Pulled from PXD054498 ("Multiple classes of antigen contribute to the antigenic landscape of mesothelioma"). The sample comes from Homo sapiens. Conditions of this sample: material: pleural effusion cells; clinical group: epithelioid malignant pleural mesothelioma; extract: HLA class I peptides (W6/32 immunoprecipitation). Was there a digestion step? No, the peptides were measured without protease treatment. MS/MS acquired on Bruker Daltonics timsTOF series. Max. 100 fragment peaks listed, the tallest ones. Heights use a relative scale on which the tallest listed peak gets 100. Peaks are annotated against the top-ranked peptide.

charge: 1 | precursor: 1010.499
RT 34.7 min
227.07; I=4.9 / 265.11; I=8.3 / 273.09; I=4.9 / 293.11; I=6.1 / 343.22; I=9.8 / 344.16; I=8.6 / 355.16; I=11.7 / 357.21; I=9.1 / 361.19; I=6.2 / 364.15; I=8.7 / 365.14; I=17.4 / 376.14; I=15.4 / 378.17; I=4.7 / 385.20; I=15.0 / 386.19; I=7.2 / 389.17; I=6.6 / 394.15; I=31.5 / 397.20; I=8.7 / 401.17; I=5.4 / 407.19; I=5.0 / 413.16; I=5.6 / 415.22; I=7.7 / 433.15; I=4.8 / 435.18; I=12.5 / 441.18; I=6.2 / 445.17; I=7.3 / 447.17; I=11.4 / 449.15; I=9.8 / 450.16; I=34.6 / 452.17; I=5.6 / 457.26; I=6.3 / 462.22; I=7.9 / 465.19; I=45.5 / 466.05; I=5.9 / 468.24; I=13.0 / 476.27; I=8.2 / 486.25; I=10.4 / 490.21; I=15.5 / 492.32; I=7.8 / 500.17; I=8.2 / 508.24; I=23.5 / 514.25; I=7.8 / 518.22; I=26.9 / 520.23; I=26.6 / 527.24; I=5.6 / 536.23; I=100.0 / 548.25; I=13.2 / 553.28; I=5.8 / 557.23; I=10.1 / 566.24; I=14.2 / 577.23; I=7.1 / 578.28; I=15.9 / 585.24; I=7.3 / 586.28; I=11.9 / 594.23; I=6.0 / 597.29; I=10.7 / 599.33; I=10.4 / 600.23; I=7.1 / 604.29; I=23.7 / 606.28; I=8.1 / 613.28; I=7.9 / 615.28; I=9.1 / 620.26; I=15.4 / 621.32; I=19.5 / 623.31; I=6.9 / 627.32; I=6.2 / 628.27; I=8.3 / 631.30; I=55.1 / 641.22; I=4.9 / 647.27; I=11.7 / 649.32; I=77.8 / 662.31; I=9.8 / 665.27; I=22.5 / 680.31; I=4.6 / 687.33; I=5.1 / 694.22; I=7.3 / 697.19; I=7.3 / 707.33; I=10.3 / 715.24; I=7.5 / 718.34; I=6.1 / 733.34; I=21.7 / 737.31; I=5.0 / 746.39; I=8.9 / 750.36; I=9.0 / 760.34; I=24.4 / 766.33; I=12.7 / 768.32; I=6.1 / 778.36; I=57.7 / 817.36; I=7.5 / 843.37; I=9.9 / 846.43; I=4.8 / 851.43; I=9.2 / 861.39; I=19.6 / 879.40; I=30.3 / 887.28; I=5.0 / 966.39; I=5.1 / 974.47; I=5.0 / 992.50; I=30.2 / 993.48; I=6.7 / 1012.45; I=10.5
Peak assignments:
  536.23 b5
  649.32 b6
  778.36 b7
  631.30 b6-18
  465.19 b4
  394.15 b3
  879.40 b8
  518.22 b5-18
  760.34 b7-18
  508.24 a5
  861.39 b8-18
  621.32 a6
  385.20 EAAL internal
  435.18 YEAA internal
  599.33 y6-18
  750.36 a7
  746.39 y7
  364.15 YEA internal
  265.11 b2
  415.22 ALET internal
  457.26 y4-18
Peptide: TYEAALETI, secure
Mods: none | Elemental formula: C45H71N9O17 | Monoisotopic mass: 1009.4968 Da | Intensity explained: 44% | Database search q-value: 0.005 | Source protein: 26S proteasome non-ATPase regulatory subunit 11 (PSMD11, O00231) | Protein's organism: Homo sapiens